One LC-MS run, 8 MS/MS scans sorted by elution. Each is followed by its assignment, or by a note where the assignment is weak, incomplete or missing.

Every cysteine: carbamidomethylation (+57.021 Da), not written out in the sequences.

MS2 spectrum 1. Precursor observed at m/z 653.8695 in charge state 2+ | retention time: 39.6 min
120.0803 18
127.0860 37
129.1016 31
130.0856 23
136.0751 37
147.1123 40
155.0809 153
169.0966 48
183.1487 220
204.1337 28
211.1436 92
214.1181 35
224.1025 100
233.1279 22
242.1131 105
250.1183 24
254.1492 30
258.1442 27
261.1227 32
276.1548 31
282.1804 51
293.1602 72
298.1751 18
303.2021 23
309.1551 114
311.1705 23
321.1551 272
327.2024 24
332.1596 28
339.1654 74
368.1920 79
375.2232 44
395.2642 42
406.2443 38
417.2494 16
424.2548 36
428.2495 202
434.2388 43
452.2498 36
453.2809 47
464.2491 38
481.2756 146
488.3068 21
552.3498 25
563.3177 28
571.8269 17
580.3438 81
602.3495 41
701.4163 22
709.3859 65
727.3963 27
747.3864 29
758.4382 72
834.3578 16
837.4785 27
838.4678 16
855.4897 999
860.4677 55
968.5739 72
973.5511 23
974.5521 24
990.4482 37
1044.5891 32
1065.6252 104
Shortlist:
1. (+26.02)-AGSPLPGVNIVEK 85%
Organism: Flavobacterium johnsoniae
Labelled peaks:
120.0803 18 none
127.0860 37 a2
129.1016 31 y1-H2O
130.0856 23 y1-NH3
136.0751 37 none
147.1123 40 y1
155.0809 153 b2
169.0966 48 none
183.1487 220 internal PL-CO
204.1337 28 none
211.1436 92 internal PL
214.1181 35 a3
224.1025 100 b3-H2O
233.1279 22 none
242.1131 105 b3
250.1183 24 none
254.1492 30 internal PGV
258.1442 27 y2-H2O
261.1227 32 none
276.1548 31 y2
282.1804 51 none
293.1602 72 none
298.1751 18 internal SPL
303.2021 23 none
309.1551 114 none
311.1705 23 a4
321.1551 272 b4-H2O
327.2024 24 internal VNI
332.1596 28 none
339.1654 74 b4
368.1920 79 internal PGVN
375.2232 44 y3
395.2642 42 none
406.2443 38 none
417.2494 16 none
424.2548 36 a5
428.2495 202 y8 2+
434.2388 43 b5-H2O
452.2498 36 b5
453.2809 47 none
464.2491 38 none
481.2756 146 internal PGVNI
488.3068 21 y4
552.3498 25 none
563.3177 28 none
571.8269 17 none
580.3438 81 internal PGVNIV
602.3495 41 y5
701.4163 22 y6
709.3859 65 none
727.3963 27 none
747.3864 29 none
758.4382 72 y7
834.3578 16 none
837.4785 27 y8-H2O
838.4678 16 y8-NH3
855.4897 999 y8
860.4677 55 none
968.5739 72 y9
973.5511 23 none
974.5521 24 none
990.4482 37 none
1044.5891 32 none
1065.6252 104 y10

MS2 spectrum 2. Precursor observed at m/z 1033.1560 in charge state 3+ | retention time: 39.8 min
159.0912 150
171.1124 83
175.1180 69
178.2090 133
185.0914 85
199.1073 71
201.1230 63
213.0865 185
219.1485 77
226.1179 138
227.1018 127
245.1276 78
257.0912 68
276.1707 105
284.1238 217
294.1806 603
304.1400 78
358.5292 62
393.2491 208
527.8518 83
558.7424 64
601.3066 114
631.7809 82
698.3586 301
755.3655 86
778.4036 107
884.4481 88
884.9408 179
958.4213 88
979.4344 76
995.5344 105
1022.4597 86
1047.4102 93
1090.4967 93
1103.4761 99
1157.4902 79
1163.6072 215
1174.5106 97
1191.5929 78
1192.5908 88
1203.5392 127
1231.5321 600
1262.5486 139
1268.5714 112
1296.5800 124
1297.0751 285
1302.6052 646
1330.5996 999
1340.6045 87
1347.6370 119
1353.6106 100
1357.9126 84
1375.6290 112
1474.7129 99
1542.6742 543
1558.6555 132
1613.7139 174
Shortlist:
1. WSVSGDREDAAGVPDAPSHFQH(+15.99)TAGLVFK 30%
Labelled peaks:
159.0912 150 imm(W)
171.1124 83 internal GL
175.1180 69 none
178.2090 133 none
185.0914 85 internal PS
199.1073 71 none
201.1230 63 none
213.0865 185 internal PD
219.1485 77 none
226.1179 138 none
227.1018 127 none
245.1276 78 none
257.0912 68 none
276.1707 105 y2-H2O
284.1238 217 internal PDA
294.1806 603 y2
304.1400 78 none
358.5292 62 none
393.2491 208 y3
527.8518 83 none
558.7424 64 none
601.3066 114 none
631.7809 82 none
698.3586 301 none
755.3655 86 none
778.4036 107 y14 2+
884.4481 88 y16 2+
884.9408 179 none
958.4213 88 none
979.4344 76 none
995.5344 105 none
1022.4597 86 none
1047.4102 93 none
1090.4967 93 none
1103.4761 99 b10
1157.4902 79 b11-NH3
1163.6072 215 none
1174.5106 97 b11
1191.5929 78 none
1192.5908 88 none
1203.5392 127 a12
1231.5321 600 b12
1262.5486 139 none
1268.5714 112 none
1296.5800 124 b25 2+
1297.0751 285 b25 2+ isotope
1302.6052 646 a13
1330.5996 999 b13
1340.6045 87 none
1347.6370 119 none
1353.6106 100 none
1357.9126 84 none
1375.6290 112 none
1474.7129 99 none
1542.6742 543 b15
1558.6555 132 none
1613.7139 174 b16

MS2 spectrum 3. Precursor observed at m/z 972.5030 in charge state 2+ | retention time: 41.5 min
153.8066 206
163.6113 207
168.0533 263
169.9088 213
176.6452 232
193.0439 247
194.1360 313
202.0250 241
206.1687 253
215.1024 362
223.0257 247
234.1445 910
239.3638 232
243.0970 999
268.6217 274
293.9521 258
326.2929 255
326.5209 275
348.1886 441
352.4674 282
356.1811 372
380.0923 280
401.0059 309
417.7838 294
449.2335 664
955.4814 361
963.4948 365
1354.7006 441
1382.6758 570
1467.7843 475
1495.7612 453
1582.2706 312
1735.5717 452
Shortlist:
1. (+42.01)-AELQLSDRELNALTNSK 40%
Labelled peaks:
153.8066 206 none
163.6113 207 none
168.0533 263 none
169.9088 213 none
176.6452 232 none
193.0439 247 none
194.1360 313 none
202.0250 241 none
206.1687 253 none
215.1024 362 a2
223.0257 247 none
234.1445 910 y2
239.3638 232 none
243.0970 999 b2
268.6217 274 none
293.9521 258 none
326.2929 255 none
326.5209 275 none
348.1886 441 y3
352.4674 282 none
356.1811 372 b3
380.0923 280 none
401.0059 309 none
417.7838 294 none
449.2335 664 y4
955.4814 361 b8
963.4948 365 p-H2O 2+
1354.7006 441 a12
1382.6758 570 b12
1467.7843 475 a13
1495.7612 453 b13
1582.2706 312 none
1735.5717 452 none

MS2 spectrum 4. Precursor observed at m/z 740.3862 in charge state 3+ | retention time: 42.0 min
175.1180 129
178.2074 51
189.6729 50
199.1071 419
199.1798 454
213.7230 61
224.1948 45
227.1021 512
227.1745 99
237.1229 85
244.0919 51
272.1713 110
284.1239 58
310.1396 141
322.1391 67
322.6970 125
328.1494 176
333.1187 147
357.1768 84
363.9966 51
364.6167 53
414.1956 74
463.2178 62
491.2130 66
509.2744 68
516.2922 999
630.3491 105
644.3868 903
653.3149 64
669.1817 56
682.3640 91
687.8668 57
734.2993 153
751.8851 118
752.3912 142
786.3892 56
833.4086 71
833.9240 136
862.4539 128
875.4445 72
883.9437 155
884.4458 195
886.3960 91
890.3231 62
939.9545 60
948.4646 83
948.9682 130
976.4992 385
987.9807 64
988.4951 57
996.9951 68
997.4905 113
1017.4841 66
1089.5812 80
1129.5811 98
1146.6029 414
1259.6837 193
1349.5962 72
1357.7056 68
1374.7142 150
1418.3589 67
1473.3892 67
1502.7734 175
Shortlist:
1. ILPETYGADLGINW(+31.99)KPFPR 90%
Organism: Flavobacterium johnsoniae
Labelled peaks:
175.1180 129 y1
178.2074 51 none
189.6729 50 none
199.1071 419 internal PE-CO
199.1798 454 a2
213.7230 61 none
224.1948 45 none
227.1021 512 internal PE
227.1745 99 b2
237.1229 85 none
244.0919 51 internal GAD
272.1713 110 y2
284.1239 58 none
310.1396 141 internal PET-H2O
322.1391 67 internal TYG
322.6970 125 y5 2+
328.1494 176 internal PET
333.1187 147 internal NW(+31.99)
357.1768 84 internal GADL
363.9966 51 none
364.6167 53 none
414.1956 74 none
463.2178 62 none
491.2130 66 internal PETY
509.2744 68 none
516.2922 999 y4
630.3491 105 y10 2+
644.3868 903 y5
653.3149 64 none
669.1817 56 none
682.3640 91 none
687.8668 57 y11 2+
734.2993 153 none
751.8851 118 y13 2+
752.3912 142 y13 2+ isotope
786.3892 56 none
833.4086 71 none
833.9240 136 none
862.4539 128 y6
875.4445 72 none
883.9437 155 y15 2+
884.4458 195 y15 2+ isotope
886.3960 91 none
890.3231 62 none
939.9545 60 y16-NH3 2+
948.4646 83 y16 2+
948.9682 130 y16 2+ isotope
976.4992 385 y7
987.9807 64 y17-H2O 2+
988.4951 57 none
996.9951 68 y17 2+
997.4905 113 y17 2+ isotope
1017.4841 66 none
1089.5812 80 y8
1129.5811 98 y9-NH3
1146.6029 414 y9
1259.6837 193 y10
1349.5962 72 none
1357.7056 68 b13
1374.7142 150 y11
1418.3589 67 none
1473.3892 67 none
1502.7734 175 y13

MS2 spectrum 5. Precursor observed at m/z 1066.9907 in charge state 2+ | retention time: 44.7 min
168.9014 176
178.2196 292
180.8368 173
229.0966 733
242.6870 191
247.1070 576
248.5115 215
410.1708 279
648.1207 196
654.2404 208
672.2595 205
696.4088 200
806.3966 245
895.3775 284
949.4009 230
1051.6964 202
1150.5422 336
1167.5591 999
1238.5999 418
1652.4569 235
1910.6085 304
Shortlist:
1. (+42.01)-FGYEDQLAPTYSNQTQTK 40%
Labelled peaks:
168.9014 176 none
178.2196 292 none
180.8368 173 none
229.0966 733 b2-H2O
242.6870 191 none
247.1070 576 b2
248.5115 215 none
410.1708 279 b3
648.1207 196 none
654.2404 208 b5
672.2595 205 none
696.4088 200 none
806.3966 245 y7
895.3775 284 b7
949.4009 230 b8-NH3
1051.6964 202 none
1150.5422 336 y10-NH3
1167.5591 999 y10
1238.5999 418 y11
1652.4569 235 none
1910.6085 304 none

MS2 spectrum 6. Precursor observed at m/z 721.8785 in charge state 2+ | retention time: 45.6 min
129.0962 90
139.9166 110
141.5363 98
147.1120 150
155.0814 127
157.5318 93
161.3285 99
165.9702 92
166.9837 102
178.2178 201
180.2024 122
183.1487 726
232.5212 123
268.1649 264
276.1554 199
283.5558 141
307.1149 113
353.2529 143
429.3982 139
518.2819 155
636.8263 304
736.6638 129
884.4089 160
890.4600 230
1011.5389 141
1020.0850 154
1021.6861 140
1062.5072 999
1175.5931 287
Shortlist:
1. LGPIGDW(+15.99)GLEIEK 70%
Labelled peaks:
129.0962 90 none
139.9166 110 none
141.5363 98 none
147.1120 150 y1
155.0814 127 internal GP
157.5318 93 none
161.3285 99 none
165.9702 92 none
166.9837 102 none
178.2178 201 none
180.2024 122 none
183.1487 726 none
232.5212 123 none
268.1649 264 b3
276.1554 199 y2
283.5558 141 none
307.1149 113 none
353.2529 143 none
429.3982 139 none
518.2819 155 y4
636.8263 304 y11 2+
736.6638 129 none
884.4089 160 none
890.4600 230 y7
1011.5389 141 none
1020.0850 154 none
1021.6861 140 none
1062.5072 999 y9
1175.5931 287 y10

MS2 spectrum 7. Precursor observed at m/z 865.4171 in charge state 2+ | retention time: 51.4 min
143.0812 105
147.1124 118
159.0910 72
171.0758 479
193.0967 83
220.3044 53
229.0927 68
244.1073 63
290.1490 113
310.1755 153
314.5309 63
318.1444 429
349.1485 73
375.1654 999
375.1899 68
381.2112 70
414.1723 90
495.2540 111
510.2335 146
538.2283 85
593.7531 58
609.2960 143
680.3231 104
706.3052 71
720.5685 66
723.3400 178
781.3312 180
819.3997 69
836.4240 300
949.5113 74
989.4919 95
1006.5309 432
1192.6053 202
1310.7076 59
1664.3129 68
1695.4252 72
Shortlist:
1. (+26.02)-SGFGYWGILNNNAYK 90%
Organism: Flavobacterium johnsoniae
Labelled peaks:
143.0812 105 a2
147.1124 118 y1
159.0910 72 imm(W)
171.0758 479 b2
193.0967 83 none
220.3044 53 none
229.0927 68 internal NN
244.1073 63 internal WG
290.1490 113 a3
310.1755 153 y2
314.5309 63 none
318.1444 429 b3
349.1485 73 internal NAY
375.1654 999 b4
375.1899 68 none
381.2112 70 y3
414.1723 90 internal NNNA
495.2540 111 y4
510.2335 146 a5
538.2283 85 b5
593.7531 58 none
609.2960 143 y5
680.3231 104 none
706.3052 71 none
720.5685 66 none
723.3400 178 y6
781.3312 180 b7
819.3997 69 y7-NH3
836.4240 300 y7
949.5113 74 y8
989.4919 95 b9-H2O
1006.5309 432 y9
1192.6053 202 y10
1310.7076 59 none
1664.3129 68 none
1695.4252 72 none

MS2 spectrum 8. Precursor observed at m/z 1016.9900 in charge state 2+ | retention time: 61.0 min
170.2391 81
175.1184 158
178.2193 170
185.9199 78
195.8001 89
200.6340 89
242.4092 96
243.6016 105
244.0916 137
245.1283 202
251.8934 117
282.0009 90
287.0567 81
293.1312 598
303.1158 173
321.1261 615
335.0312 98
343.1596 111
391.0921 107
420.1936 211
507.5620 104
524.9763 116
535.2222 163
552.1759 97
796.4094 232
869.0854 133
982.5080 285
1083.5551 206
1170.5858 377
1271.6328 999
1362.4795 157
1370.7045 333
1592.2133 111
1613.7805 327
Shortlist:
1. (+42.01)-FMVDQVTSTSVNFNVFR 85%
Organism: Flavobacterium johnsoniae
Labelled peaks:
170.2391 81 none
175.1184 158 y1
178.2193 170 none
185.9199 78 none
195.8001 89 none
200.6340 89 none
242.4092 96 none
243.6016 105 none
244.0916 137 internal DQ
245.1283 202 none
251.8934 117 none
282.0009 90 none
287.0567 81 none
293.1312 598 a2
303.1158 173 b2-H2O
321.1261 615 b2
335.0312 98 none
343.1596 111 internal VDQ
391.0921 107 none
420.1936 211 b3
507.5620 104 none
524.9763 116 none
535.2222 163 b4
552.1759 97 none
796.4094 232 y6
869.0854 133 none
982.5080 285 y8
1083.5551 206 y9
1170.5858 377 y10
1271.6328 999 y11
1362.4795 157 none
1370.7045 333 y12
1592.2133 111 none
1613.7805 327 y14

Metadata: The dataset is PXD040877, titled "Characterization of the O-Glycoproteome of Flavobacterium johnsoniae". The sample under study is from Flavobacterium johnsoniae UW101. Sample details: strain: UW101; extract: SDS-PAGE gel bands, trypsin digest. The proteins underwent trypsin digestion. For these measurements the instrument was Orbitrap Fusion Lumos.